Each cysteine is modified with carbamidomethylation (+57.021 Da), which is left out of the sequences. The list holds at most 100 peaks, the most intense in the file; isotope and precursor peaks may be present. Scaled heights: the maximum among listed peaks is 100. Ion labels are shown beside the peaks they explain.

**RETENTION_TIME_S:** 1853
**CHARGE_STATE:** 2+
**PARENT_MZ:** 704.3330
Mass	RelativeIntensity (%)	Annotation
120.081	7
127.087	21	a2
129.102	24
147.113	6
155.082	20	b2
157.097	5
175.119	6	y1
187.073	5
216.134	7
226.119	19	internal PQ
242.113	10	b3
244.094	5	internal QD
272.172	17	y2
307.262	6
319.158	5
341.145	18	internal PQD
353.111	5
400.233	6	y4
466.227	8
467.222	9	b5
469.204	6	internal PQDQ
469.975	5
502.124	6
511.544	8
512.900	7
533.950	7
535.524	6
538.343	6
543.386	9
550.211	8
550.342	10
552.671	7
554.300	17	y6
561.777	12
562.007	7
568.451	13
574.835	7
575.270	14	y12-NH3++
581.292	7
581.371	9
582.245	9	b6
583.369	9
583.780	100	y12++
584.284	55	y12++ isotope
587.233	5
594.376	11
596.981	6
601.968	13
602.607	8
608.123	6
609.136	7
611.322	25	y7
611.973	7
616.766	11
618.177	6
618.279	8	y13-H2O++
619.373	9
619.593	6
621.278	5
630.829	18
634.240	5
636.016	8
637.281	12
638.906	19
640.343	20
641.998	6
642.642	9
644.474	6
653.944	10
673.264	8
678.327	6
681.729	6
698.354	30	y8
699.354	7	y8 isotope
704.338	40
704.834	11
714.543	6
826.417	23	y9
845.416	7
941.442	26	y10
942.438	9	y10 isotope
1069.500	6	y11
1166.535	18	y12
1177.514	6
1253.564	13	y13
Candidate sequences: {"GPSPQDQSGPGGAPR": "high"}
Mods: none
Formula: C57H90N20O22
Measured neutral mass: 1406.651 Da

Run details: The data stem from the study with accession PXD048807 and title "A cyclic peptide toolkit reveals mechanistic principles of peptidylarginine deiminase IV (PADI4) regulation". The origin of the sample is Mus musculus. The sample: strain: E14 mouse embryonic stem cells; material: cell lysate; genotype: stable expression of human PADI4; extract: cyclic peptide pull-down. The proteins underwent trypsin digestion. Which instrument and fragmentation? Q Exactive and HCD.